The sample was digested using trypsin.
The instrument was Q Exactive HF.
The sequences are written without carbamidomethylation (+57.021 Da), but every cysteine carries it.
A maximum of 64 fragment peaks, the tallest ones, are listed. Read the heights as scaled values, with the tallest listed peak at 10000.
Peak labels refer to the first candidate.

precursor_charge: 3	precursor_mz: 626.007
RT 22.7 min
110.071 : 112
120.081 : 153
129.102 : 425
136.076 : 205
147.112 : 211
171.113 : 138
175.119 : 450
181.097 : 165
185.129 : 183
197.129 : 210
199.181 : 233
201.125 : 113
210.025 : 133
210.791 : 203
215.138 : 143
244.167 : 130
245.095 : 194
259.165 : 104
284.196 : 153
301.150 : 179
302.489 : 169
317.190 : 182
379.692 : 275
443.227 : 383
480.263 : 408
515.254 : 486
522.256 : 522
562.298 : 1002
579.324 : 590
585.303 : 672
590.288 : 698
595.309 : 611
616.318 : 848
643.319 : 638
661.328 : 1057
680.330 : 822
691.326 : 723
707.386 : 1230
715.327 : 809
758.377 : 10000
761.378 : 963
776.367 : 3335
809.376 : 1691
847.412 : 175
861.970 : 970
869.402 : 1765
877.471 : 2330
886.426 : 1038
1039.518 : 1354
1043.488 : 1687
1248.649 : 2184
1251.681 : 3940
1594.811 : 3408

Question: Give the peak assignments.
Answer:
  175.12 y1
  317.19 y3
  590.29 y6
  661.33 y7
  758.38 y8
  379.69 y8 2+
  886.43 y9
  185.13 b2
  480.26 b5
  579.32 b6
  707.39 b7
  643.32 y7-H2O
  869.40 y9-NH3
  1039.52 y11-NH3
  284.20 LGL internal
  110.07 imm H

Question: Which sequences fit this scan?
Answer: {"ALHSAVQLGLQPASGEAAR": 0.99}

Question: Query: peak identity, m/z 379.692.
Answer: m/z 379.692 is identified as y8 2+, representing the last 8 residues (PASGEAAR), charge 2+.